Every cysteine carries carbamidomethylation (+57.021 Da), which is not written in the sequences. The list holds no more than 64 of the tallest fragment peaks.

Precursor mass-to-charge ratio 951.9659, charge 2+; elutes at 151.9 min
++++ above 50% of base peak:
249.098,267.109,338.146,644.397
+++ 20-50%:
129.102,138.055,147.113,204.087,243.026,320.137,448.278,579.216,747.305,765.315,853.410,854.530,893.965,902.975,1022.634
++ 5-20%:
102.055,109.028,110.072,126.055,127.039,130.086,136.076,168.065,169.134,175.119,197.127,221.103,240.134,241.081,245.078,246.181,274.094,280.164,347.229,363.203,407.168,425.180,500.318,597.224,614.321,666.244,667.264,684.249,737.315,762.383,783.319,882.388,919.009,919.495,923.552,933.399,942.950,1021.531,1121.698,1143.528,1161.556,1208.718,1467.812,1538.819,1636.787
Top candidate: EHASGDSVVS(ph)PLPVTTVK (confidence 99%)
Modifications: phosphorylation on S10; Explained intensity: 71%; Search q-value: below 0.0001; Protein: Inositol 1,4,5-triphosphate receptor associated 2 (IRAG2, Q12912)
Annotation:
102.055	a1
110.072	imm H
129.102	y1-H2O
130.086	y1-NH3
147.113	y1
169.134	int PV-CO
197.127	int PV
246.181	y2
249.098	b2-H2O
267.109	b2
320.137	b3-H2O
338.146	b3
347.229	y3
407.168	b4-H2O
425.180	b4
448.278	y4
579.216	b6-H2O
597.224	b6
644.397	y6
666.244	b7-H2O
684.249	b7
765.315	b8-H2O
783.319	b8
854.530	y8
882.388	b9
902.975	precursor-H3PO4^2
923.552	y9-H3PO4
942.950	precursor-H2O^2
1021.531	y9
1022.634	y10-H3PO4
1121.698	y11-H3PO4
1161.556	b12-H3PO4
1208.718	y12-H3PO4
1467.812	y15-H3PO4
1538.819	y16-H3PO4

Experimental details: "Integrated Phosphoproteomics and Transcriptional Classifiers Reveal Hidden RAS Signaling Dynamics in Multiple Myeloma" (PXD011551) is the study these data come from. Sampled organism(s): Homo sapiens. Recorded for this sample: health: multiple myeloma; strain: AMO-1; extract: phosphopeptide enrichment (Fe3+-IMAC). Proteolysis: trypsin. Tandem mass spectra were obtained on Q Exactive Plus by means of HCD fragmentation.